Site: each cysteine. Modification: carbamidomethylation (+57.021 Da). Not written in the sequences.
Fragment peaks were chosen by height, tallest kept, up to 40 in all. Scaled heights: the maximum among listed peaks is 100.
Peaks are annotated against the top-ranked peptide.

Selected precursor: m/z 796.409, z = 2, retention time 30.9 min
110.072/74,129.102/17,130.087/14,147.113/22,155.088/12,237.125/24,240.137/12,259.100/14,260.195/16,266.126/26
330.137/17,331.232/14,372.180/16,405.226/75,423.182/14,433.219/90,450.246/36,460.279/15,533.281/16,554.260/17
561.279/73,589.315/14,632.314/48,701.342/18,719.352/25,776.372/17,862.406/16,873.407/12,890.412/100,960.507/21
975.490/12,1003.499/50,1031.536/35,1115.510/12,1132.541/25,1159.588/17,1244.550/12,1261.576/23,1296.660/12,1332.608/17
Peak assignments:
110.072  immonium H
129.102  y1-H2O
130.087  y1-NH3
147.113  y1
260.195  y2
266.126  HQ internal
331.232  y3
405.226  a4
433.219  b4
450.246  ALHQ internal
460.279  y4
533.281  a5
561.279  b5
589.315  y5
632.314  b6
701.342  b7-H2O
719.352  b7
776.372  b8
890.412  b9
960.507  y9
1003.499  b10
1031.536  y10
1115.510  b11-NH3
1132.541  b11
1159.588  y11
1244.550  b12-NH3
1261.576  b12
1296.660  y12
1332.608  b13
Proposed peptide: [Gln->pyro-Glu]-QALHQASGNLEEALK - 99%
Elemental formula: C68H110N20O24
Calculated mass: 1590.8002 Da
Backbone bonds with an ion: 12 of 14
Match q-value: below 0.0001
Protein's organism: Oryctolagus cuniculus
Observed mass: 1590.803 Da

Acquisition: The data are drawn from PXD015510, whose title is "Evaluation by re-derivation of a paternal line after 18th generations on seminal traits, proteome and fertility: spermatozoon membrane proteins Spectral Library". The biological source of the sample is Oryctolagus cuniculus cuniculus. The sample: strain: paternal line R; material: spermatozoa. The proteins were cleaved with trypsin. The instrument was TripleTOF 5600.